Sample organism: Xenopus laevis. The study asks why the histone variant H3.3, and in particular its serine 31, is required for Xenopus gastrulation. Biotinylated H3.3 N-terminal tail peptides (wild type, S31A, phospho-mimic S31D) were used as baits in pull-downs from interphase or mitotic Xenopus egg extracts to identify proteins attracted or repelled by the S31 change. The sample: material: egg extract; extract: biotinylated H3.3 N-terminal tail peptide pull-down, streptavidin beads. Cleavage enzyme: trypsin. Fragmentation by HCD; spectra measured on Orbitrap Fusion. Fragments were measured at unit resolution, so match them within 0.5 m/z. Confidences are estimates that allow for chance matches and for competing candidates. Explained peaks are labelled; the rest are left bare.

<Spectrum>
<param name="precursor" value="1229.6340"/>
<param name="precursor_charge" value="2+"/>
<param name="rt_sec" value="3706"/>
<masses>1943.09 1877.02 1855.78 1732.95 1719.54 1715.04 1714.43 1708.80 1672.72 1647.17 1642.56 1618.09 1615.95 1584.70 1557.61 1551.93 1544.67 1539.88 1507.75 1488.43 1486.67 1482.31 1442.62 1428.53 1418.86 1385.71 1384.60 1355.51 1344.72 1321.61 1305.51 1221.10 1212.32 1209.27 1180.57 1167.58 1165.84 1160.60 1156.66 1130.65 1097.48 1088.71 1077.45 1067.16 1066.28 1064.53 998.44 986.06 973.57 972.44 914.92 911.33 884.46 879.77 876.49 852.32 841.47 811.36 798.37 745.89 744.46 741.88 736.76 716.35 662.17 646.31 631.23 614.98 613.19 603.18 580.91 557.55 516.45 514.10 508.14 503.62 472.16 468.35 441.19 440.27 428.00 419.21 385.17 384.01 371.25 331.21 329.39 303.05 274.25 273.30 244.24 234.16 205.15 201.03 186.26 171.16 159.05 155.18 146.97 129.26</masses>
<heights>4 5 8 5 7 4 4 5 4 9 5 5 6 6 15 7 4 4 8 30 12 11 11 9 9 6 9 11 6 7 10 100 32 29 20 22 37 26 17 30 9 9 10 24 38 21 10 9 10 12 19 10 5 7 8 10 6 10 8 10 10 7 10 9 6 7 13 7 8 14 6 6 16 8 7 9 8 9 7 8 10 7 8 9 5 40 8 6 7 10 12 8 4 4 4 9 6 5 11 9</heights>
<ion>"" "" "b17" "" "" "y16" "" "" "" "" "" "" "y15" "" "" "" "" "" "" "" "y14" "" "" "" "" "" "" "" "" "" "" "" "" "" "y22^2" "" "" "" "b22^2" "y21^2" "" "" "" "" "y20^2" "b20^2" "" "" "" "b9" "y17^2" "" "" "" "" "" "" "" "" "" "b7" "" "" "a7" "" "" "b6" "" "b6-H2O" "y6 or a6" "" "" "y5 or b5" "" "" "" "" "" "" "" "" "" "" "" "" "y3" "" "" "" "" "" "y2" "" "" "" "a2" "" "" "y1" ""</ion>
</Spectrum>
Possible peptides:
  VVEGMDIVENLDRLGSQSGKPSK (0.99)
Modifications: none | Formula: C103H176N30O37S | Share of listed intensity explained: 28% | Order taken from the database: G4-D6, N10-Q17, S18-K20